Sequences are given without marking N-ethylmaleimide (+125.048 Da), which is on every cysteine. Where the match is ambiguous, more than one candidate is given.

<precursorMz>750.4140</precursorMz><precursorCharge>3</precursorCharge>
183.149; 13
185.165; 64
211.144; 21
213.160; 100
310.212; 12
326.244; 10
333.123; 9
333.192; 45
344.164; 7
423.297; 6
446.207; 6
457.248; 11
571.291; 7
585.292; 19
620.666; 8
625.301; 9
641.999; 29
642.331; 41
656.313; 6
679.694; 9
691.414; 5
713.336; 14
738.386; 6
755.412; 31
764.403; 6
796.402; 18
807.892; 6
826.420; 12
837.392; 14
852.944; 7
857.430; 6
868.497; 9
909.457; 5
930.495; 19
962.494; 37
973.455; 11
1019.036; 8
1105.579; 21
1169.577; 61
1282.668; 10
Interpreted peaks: 333.192 [y2], 656.313 [y5], 713.336 [y6], 826.420 [y7], 973.455 [y8], 1169.577 [y10], 585.292 [y10^2+], 1282.668 [y11], 807.892 [y14^2+], 857.430 [y15^2+], 962.494 [y17^2+], 641.999 [y17^3+], 1019.036 [y18^2+], 679.694 [y18^3+], 213.160 [b2], 326.244 [b3], 423.297 [b4], 909.457 [y8-CH4SO], 1105.579 [y10-CH4SO], 930.495 [y17-CH4SO^2+], 185.165 [a2], 183.149 [internal LP-CO], 211.144 [internal LP], 310.212 [internal VLP], 333.123 [internal M[+15.9949]NA], 344.164 [internal PVM[+15.9949]], 446.207 [internal M[+15.9949]NAL], 457.248 [internal PLVM[+15.9949]], 571.291 [internal PLVM[+15.9949]N], 642.331 [internal PLVM[+15.9949]NA]
Candidate: IVLPLVM[+15.9949]NALPVM[+15.9949]LGHADWK (confident)
Modified residues: oxidation on M7 and oxidation on M13; Error: +4.0 ppm; Explained intensity: 85%; Bonds covered: 12 of 19; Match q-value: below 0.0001; From protein: FI07923p (Karybeta3, Q9VN44); Species: Drosophila melanogaster; Measured neutral mass: 2248.220 Da; Stretches of unproven order: I1-V2, M7-A9, P11-V12, H16-D18, W19-K20

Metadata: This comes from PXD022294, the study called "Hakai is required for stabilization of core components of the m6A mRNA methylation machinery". Sample: Drosophila melanogaster. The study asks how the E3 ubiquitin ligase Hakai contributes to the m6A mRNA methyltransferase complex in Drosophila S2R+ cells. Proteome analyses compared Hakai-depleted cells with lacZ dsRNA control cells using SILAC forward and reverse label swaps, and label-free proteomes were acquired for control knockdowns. Experimental condition: strain: S2R+; material: cells; genotype: control knockdown (lacZ dsRNA). Enzyme used for proteolysis: trypsin. Which instrument and fragmentation? Q Exactive Plus and HCD.